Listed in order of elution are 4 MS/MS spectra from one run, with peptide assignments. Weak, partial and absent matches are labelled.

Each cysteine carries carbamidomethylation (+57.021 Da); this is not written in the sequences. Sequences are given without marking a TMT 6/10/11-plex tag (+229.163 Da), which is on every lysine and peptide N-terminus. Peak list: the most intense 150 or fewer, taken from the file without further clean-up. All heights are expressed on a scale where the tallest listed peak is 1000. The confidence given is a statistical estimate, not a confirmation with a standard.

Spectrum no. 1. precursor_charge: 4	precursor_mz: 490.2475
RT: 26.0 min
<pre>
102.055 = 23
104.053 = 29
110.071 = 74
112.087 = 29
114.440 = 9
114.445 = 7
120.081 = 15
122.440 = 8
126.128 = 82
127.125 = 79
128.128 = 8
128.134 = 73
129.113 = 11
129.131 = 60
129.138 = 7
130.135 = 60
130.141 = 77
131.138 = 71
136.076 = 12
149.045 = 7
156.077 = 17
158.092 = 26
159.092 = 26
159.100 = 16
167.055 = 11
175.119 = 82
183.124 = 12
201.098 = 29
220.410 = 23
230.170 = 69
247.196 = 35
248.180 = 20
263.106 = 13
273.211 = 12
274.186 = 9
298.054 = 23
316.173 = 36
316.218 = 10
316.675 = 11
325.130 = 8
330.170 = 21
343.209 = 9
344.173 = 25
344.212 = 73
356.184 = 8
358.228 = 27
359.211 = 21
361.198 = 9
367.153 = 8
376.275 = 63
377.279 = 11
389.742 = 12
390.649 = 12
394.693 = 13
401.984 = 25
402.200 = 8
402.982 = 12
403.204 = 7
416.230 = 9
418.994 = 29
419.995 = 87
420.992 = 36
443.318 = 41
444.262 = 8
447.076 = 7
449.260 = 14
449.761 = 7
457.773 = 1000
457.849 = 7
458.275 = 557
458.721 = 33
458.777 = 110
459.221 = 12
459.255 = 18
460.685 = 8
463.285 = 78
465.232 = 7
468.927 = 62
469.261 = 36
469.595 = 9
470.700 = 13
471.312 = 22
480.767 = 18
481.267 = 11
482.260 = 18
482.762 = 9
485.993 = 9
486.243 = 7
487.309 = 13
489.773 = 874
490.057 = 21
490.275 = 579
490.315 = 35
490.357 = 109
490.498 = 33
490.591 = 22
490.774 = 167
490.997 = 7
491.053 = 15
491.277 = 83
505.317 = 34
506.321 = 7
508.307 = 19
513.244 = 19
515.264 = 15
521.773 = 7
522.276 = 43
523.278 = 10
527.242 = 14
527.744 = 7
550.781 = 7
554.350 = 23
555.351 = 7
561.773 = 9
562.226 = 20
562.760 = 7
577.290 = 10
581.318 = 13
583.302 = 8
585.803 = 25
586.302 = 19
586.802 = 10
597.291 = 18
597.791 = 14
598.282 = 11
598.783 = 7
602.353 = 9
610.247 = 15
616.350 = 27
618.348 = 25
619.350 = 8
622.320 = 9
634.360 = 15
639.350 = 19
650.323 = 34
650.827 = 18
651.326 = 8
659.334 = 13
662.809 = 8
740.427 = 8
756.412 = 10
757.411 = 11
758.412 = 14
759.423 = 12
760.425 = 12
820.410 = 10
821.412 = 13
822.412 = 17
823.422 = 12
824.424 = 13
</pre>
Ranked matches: none found

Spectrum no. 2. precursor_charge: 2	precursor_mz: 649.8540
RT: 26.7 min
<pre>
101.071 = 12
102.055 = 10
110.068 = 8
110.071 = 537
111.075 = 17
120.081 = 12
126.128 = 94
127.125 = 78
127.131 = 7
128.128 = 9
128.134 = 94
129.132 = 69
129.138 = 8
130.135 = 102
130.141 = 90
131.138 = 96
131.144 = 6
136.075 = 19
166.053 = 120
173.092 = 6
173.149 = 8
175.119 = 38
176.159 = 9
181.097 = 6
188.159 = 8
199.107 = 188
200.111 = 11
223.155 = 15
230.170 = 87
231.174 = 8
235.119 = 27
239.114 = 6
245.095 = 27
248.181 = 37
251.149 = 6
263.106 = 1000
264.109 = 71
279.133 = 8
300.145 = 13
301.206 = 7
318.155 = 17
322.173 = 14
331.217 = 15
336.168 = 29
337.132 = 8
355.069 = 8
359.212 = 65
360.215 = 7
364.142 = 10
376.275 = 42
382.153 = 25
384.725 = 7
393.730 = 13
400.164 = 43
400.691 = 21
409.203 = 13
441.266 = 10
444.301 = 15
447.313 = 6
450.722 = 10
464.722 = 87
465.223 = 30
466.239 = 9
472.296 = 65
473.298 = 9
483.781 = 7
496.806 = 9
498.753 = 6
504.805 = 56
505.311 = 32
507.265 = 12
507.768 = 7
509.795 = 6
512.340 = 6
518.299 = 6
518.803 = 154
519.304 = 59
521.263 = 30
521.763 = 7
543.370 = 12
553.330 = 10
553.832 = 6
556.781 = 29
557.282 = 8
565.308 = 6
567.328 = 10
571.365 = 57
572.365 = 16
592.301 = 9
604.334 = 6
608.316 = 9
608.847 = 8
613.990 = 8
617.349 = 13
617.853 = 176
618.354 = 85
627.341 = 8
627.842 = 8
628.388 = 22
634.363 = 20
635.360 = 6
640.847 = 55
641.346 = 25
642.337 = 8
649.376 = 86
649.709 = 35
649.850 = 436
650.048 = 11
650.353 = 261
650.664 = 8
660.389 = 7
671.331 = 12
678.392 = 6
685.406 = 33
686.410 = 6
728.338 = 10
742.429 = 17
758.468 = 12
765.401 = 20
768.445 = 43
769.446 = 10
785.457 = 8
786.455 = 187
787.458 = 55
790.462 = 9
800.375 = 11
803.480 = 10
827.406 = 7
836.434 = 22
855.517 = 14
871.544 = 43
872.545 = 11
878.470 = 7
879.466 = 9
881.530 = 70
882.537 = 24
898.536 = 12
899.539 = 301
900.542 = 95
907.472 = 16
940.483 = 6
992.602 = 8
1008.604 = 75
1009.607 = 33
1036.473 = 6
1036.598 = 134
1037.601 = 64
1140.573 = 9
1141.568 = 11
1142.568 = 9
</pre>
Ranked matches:
1) EIVGGTLHPM[Oxidation] (99%)
Annotated peaks: y1 166.053 | y2 263.106 | y3 400.164 | y7 728.338 | y8 827.406 | y9 940.483 | b1 359.212 | b2 472.296 | b3 571.365 | b4 628.388 | b5 685.406 | b6 786.455 | b7 899.539 | b8 1036.598 | b8^2 518.803 | b9^2 567.328 | y2-CH4SO 199.107 | y2-H2O 245.095 | y3-CH4SO 336.168 | y3-H2O 382.153 | b6-H2O 768.445 | b7-H2O 881.530 | b8-H2O^2 509.795 | a1 331.217 | a2 444.301 | a3 543.370 | a7 871.544 | a8 1008.604 | precursor-CH4SO^2 617.853 | precursor-H2O^2 640.847 | precursor^2 649.850 | internal LH-CO 223.155 | internal HP 235.119 | internal LH 251.149 | Imm-E 102.055 | Imm-H 110.071 | tag ion 230.170 | tag reporter 126.128 | tag reporter 127.125 | tag reporter 127.131 | tag reporter 128.128 | tag reporter 128.134 | tag reporter 129.132 | tag reporter 129.138 | tag reporter 130.135 | tag reporter 130.141 | tag reporter 131.138 | tag reporter 131.144 | Imm-H 13C 111.075 | y2-CH4SO 13C 200.111 | tag ion 13C 231.174 | y2 13C 264.109 | b1 13C 360.215 | b2 13C 473.298 | b8^2 13C 519.304 | b3 13C 572.365 | precursor-CH4SO^2 13C 618.354 | precursor-H2O^2 13C 641.346 | precursor^2 13C 650.353 | b5 13C 686.410 | b6-H2O 13C 769.446 | b6 13C 787.458 | a7 13C 872.545 | b7-H2O 13C 882.537 | b7 13C 900.542 | a8 13C 1009.607 | b8 13C 1037.601

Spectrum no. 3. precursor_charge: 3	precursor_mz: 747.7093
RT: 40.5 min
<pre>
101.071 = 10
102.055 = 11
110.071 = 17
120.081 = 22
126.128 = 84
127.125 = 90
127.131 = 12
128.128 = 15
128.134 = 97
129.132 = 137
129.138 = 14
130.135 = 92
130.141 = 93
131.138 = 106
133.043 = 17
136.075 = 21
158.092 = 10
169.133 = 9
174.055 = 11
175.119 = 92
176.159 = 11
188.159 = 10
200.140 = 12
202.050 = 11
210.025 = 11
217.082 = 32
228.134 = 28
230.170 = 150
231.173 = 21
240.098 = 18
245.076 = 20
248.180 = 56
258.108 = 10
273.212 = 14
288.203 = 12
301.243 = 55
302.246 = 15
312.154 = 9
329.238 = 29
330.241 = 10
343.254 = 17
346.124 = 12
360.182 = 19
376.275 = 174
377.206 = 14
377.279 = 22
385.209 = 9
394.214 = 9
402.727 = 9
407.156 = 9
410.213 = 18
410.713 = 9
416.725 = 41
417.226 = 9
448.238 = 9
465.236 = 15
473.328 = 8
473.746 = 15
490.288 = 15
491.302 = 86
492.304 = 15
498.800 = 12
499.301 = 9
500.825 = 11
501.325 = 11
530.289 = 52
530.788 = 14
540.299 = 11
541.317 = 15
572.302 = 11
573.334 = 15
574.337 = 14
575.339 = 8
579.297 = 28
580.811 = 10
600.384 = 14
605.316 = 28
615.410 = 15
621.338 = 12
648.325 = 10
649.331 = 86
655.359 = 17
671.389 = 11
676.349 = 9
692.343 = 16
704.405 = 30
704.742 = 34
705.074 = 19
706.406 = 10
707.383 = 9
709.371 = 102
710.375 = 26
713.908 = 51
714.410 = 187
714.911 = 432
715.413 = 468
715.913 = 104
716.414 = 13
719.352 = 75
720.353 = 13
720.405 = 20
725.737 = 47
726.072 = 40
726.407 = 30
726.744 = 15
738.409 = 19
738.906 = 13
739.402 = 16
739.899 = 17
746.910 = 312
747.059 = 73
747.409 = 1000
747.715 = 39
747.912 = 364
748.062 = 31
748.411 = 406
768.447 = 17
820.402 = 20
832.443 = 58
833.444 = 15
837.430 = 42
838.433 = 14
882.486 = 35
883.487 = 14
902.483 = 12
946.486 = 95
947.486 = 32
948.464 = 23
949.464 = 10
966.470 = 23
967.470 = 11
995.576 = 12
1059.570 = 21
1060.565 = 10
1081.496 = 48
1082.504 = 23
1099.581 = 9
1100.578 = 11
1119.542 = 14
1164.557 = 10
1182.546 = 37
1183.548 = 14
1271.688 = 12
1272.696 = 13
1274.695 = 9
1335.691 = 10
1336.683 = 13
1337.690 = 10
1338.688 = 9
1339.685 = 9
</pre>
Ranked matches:
1) M[Oxidation]LDNLNLTDEQW[Dioxidation]DK (90%)
Annotated peaks: y1 376.275 | y2 491.302 | y3 709.371 | y4 837.430 | y5 966.470 | y6 1081.496 | y7 1182.546 | y8^2 648.325 | b1 377.206 | b2 490.288 | b3 605.316 | b4 719.352 | b5 832.443 | b6 946.486 | b7 1059.570 | y3-NH3 692.343 | y4-NH3 820.402 | y4-H2O^2 410.213 | y5-H2O 948.464 | b3-CH4SO 541.317 | b4-CH4SO 655.359 | b5-CH4SO 768.447 | b6-CH4SO 882.486 | b7-CH4SO 995.576 | internal TDE 346.124 | Imm-Q 101.071 | Imm-E 102.055 | tag ion 230.170 | tag reporter 126.128 | tag reporter 127.125 | tag reporter 127.131 | tag reporter 128.128 | tag reporter 128.134 | tag reporter 129.132 | tag reporter 129.138 | tag reporter 130.135 | tag reporter 130.141 | tag reporter 131.138 | tag ion 13C 231.173 | y1 13C 377.279 | y4-H2O^2 13C 410.713 | y2 13C 492.304 | y3 13C 710.375 | b4 13C 720.353 | b5 13C 833.444 | y4 13C 838.433 | b6-CH4SO 13C 883.487 | b6 13C 947.486 | y5-H2O 13C 949.464 | y5 13C 967.470 | b7 13C 1060.565 | y6 13C 1082.504 | y7 13C 1183.548

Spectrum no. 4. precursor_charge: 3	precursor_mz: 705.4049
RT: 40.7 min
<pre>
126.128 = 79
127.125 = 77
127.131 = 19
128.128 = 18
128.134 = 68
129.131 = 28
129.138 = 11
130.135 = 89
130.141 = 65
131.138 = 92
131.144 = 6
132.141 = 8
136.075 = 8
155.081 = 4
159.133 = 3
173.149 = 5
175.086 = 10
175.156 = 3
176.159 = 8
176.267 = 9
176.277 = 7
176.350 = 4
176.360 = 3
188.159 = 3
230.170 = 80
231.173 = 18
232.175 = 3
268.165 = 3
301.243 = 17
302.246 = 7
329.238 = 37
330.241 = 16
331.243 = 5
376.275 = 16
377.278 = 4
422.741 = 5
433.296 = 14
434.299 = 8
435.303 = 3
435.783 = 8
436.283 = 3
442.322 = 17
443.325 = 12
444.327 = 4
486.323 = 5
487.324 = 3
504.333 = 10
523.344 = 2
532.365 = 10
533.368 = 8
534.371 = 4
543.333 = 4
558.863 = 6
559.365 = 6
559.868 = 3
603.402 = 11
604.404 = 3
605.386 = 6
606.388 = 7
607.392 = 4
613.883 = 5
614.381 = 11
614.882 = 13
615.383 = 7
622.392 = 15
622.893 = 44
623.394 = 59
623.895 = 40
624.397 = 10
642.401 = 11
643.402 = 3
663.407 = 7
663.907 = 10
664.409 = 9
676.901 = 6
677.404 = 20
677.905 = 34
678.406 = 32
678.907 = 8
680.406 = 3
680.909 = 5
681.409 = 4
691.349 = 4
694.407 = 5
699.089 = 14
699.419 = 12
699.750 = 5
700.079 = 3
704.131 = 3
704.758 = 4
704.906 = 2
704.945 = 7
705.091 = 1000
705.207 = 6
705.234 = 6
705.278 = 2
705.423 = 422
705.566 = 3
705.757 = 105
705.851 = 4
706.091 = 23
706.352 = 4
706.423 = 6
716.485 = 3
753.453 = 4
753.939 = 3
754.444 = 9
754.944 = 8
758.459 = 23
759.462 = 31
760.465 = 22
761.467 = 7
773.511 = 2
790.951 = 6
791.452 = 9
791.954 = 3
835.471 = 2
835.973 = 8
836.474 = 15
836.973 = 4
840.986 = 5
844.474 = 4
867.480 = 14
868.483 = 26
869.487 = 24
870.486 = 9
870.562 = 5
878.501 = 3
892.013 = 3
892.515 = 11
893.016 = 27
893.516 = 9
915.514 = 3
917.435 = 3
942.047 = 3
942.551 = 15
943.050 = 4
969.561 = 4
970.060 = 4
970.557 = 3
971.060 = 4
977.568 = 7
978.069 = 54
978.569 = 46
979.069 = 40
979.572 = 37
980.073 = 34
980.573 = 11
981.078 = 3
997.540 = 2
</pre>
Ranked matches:
1) EAIVW[Oxidation]ATNNPGIVQK (40%)
Annotated peaks: y1 376.275 | y2 504.333 | y3 603.402 | y4 716.485 | y5 773.511 | y6 870.562 | y6^2 435.783 | y14^2 878.501 | b3 543.333 | b4 642.401 | b5 844.474 | b6 915.514 | y2-H2O 486.323 | tag ion 230.170 | tag reporter 126.128 | tag reporter 127.125 | tag reporter 127.131 | tag reporter 128.128 | tag reporter 128.134 | tag reporter 129.131 | tag reporter 129.138 | tag reporter 130.135 | tag reporter 130.141 | tag reporter 131.138 | tag reporter 131.144 | tag reporter 13C 132.141 | tag ion 13C 231.173 | tag ion 13C2 232.175 | y1 13C 377.278 | y6^2 13C 436.283 | y2-H2O 13C 487.324 | y3 13C 604.404 | b4 13C 643.402

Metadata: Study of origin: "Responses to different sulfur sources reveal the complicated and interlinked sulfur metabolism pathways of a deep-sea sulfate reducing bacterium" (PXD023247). This sample is of Oceanidesulfovibrio marinus origin. Conditions of this sample: run type: fraction series; strain: CS1; material: cells. Digest: trypsin. Note that the data were acquired on Q Exactive Plus with HCD fragmentation.